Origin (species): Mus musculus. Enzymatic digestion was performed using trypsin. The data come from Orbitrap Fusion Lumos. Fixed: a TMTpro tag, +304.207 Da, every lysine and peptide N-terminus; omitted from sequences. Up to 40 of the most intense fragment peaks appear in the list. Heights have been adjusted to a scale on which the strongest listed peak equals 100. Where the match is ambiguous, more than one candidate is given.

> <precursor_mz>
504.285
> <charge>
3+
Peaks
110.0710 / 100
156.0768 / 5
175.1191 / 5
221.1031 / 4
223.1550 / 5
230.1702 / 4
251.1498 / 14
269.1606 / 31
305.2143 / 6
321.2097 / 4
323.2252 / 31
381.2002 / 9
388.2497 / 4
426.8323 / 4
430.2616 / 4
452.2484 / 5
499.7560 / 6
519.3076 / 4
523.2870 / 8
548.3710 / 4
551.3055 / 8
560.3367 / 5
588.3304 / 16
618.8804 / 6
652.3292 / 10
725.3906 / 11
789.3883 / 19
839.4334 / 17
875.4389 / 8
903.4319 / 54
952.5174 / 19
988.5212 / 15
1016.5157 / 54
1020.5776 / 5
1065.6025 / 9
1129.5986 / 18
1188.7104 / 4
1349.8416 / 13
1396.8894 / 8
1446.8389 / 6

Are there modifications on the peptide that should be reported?
Yes. Present: oxidation on M1.

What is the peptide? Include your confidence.
1. M[+15.9949]AEHNLLLHL	near certain

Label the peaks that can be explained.
imm H at 110.07 | y2-18 at 251.15 | y2 at 269.16 | intact tag at 305.21 | y7^2 at 430.26 | b1 at 452.25 | b6-18^2 at 499.76 | b2 at 523.29 | b3-64 at 588.33 | b3 at 652.33 | b4-64 at 725.39 | b4 at 789.39 | b5-64 at 839.43 | a5 at 875.44 | b5 at 903.43 | b6-64 at 952.52 | a6 at 988.52 | b6 at 1016.52 | b7-64 at 1065.60 | b7 at 1129.60

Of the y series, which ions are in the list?
y2 and y7.

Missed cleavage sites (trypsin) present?
There are none.

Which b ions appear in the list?
b1, b2, b3, b4, b5, b6 and b7.

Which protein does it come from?
Endoribonuclease LACTB2 (Lactb2, Q99KR3), residues 256 to 265.